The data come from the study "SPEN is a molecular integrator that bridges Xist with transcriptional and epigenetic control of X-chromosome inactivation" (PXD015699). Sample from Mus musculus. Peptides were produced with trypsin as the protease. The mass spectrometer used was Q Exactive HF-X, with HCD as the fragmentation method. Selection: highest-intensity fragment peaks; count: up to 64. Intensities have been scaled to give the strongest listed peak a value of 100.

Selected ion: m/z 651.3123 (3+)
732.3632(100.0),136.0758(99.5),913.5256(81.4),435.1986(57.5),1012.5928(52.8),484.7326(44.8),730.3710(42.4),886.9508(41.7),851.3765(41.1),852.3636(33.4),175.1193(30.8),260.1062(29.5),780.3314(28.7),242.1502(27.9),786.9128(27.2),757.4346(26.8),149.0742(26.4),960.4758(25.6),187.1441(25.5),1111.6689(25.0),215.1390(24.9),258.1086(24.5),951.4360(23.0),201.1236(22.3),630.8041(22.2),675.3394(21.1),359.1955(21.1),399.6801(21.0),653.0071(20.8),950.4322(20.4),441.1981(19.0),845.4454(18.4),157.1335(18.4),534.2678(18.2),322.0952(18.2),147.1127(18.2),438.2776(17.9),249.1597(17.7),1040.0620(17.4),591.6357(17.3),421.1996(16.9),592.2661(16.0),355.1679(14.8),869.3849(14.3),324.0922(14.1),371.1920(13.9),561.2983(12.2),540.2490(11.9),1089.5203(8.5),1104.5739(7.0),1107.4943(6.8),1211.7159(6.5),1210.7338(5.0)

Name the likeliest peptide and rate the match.
LQESIEYEDLGNNNSVK
Match confidence: very high
Not ruled out: none

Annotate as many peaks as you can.
147.1127 is y1, 561.2983 is y5, 675.3394 is y6, 732.3632 is y7, 845.4454 is y8, 960.4758 is y9, 1089.5203 is y10, 242.1502 is b2, 371.1920 is b3, 1107.4943 is b9, 441.1981 is b4-NH3, 136.0758 is imm(Y)
Apparently also in the isolation window: MQQENMKPQEQLTLEPYERDHAVVVGVYRPPPK [z=6] - 260.1062 is b2, 757.4346 is y6, 913.5256 is y8, 1012.5928 is y9, 1111.6689 is y10, 1210.7338 is y11